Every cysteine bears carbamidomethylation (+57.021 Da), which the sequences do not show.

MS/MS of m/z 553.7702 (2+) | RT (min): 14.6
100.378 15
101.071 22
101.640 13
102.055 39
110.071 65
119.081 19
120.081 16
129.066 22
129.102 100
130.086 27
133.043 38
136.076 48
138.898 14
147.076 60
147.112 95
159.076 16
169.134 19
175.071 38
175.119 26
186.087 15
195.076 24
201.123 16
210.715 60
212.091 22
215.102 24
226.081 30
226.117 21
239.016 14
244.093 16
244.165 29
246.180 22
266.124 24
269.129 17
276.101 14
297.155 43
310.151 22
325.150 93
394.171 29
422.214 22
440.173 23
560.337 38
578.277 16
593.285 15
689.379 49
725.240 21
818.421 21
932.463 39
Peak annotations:
147.112 → y_1+
246.180 → y_2+
560.337 → y_5+
689.379 → y_6+
818.421 → y_7+
932.463 → y_8+
175.071 → b_2+
129.102 → y_1-H2O+
130.086 → y_1-NH3+
147.076 → a_2+
102.055 → immonium E
Best match: SSNEESNLVK
Est. probability: 0.99
Alternatives: nothing close
Modifications: none
Elemental formula: C44H75N13O20
Matched intensity: 36%
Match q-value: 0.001
Residues whose order the peaks leave open: S6-L8

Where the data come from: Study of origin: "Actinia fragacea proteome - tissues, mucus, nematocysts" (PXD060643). Source species: Actinia fragacea. The proteins underwent trypsin digestion. The peptides were measured on Q Exactive HF.